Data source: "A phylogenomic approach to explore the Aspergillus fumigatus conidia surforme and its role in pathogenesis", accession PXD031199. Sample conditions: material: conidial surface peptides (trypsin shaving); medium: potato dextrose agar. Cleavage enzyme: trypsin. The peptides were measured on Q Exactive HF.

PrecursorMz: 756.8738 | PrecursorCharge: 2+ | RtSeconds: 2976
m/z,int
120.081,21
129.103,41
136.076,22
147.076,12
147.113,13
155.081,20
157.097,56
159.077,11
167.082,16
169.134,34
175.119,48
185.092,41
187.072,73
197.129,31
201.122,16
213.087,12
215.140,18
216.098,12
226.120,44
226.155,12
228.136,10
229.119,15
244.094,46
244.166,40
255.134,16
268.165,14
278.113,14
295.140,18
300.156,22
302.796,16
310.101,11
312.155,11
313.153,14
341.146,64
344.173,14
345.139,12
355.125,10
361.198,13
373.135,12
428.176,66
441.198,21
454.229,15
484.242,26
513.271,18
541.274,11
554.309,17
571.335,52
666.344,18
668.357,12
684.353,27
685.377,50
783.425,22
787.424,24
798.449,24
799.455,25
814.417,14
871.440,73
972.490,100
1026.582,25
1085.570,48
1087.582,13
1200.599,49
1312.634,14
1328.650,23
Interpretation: SPQDLTGENPLWR
Probability: 0.99
Mods: none | Theoretical neutral mass: 1511.7369 Da | Precursor error: -2.5 ppm | Backbone bonds with an ion: 10 of 12 | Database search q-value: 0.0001 | Precursor neutral mass: 1511.733 Da
Fragment matches:
- y1, 175.12
- y2, 361.20
- y4, 571.34
- y5, 685.38
- y6, 814.42
- y7, 871.44
- y8, 972.49
- y9, 1085.57
- y10, 1200.60
- y11, 1328.65
- b2, 185.09
- b3, 313.15
- b4, 428.18
- y2-NH3, 344.17
- y4-NH3, 554.31
- y5-NH3, 668.36
- b2-H2O, 167.08
- b3-H2O, 295.14
- a2, 157.10
- TG internal, 159.08
- GE internal, 187.07
- LT-H2O internal, 197.13
- DL-CO internal, 201.12
- LT internal, 215.14
- QD-CO internal, 216.10
- PQ internal, 226.12
- DL internal, 229.12
- QD internal, 244.09
- PQD internal, 341.15
- PQDL internal, 454.23